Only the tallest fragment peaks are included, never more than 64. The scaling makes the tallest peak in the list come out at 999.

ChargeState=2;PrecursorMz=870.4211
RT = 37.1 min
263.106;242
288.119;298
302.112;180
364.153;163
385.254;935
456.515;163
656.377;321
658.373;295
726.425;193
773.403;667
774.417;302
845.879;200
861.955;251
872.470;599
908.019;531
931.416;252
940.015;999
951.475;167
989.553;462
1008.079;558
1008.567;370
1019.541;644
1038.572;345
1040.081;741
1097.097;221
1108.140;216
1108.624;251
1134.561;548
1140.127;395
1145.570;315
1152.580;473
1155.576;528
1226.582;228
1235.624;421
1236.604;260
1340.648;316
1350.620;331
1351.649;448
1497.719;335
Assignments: 385.254 y3 +PLR, 658.373 y5 +C[+57.0215]I, 773.403 y6 +D, 872.470 y7 +V, 1019.541 y8 +F, 1134.561 y9 +D, 1235.624 y10 +T, 1350.620 y11 +D, 1497.719 y12 +F, 364.153 int(FDT)
Top candidate: ELFDTDFVDC[+57.0215]IPLR - near certain, 99%
Modifications: carbamidomethylation on C10 | Precursor mass error: +2.3 ppm | Matched intensity: 33% | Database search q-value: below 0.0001 | Protein: ATPase, histidine kinase-, DNA gyrase B-, and HSP90-like domain protein (MXAN_1393, Q1DCH3) | Protein's organism: Myxococcus xanthus | Precursor neutral mass: 1738.828 Da | Stretches of unproven order: E1-L2, C10-I11, P12-R14

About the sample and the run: Biological source: Myxococcus xanthus DK 1622. Sample conditions: strain: DK1622 background; material: cells. The protein sample was treated with trypsin for digestion. Instrument and fragmentation method: Orbitrap Exploris 480, HCD.